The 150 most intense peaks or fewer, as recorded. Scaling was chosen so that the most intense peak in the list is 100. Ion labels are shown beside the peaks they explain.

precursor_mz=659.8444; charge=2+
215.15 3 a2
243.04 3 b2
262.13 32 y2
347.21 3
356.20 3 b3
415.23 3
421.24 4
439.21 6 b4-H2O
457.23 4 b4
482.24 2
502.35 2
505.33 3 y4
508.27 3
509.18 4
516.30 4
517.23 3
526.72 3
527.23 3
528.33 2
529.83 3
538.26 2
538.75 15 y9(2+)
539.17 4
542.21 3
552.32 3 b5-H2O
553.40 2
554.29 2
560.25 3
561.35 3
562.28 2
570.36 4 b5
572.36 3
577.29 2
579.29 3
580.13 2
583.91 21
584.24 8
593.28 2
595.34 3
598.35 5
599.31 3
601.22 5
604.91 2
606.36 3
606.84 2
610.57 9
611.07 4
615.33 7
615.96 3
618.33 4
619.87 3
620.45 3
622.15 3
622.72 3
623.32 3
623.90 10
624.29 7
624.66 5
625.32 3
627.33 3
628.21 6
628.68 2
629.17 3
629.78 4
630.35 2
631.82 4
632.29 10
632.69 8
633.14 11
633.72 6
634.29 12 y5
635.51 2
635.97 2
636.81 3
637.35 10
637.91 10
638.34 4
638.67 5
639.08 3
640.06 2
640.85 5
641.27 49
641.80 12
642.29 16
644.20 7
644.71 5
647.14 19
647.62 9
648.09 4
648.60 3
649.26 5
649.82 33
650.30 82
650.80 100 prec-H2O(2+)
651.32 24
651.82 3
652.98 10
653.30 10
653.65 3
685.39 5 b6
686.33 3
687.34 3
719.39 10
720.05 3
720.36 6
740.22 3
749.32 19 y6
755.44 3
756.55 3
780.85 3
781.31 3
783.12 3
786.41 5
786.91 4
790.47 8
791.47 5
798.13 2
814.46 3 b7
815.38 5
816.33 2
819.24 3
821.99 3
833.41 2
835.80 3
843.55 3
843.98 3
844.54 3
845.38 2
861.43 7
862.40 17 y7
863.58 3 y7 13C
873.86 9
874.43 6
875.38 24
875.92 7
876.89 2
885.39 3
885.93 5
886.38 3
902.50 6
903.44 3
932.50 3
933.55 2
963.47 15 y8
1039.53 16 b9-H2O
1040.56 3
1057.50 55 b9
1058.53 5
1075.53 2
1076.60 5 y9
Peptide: ELLTLDEKDSR
Certainty: almost certain, 99%
Mods: none
Formula: C55H95N15O22
Theoretical neutral mass: 1317.6776 Da
Backbone bonds with an ion: 7 of 10
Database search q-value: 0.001
Precursor neutral mass: 1317.674 Da
Order not shown by the fragments: E1-L2, K8-D9, S10-R11

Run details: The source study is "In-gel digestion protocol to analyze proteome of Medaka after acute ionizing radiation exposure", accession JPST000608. Protein cleavage by trypsin. Fragments were measured at unit resolution, so match them within 0.5 m/z.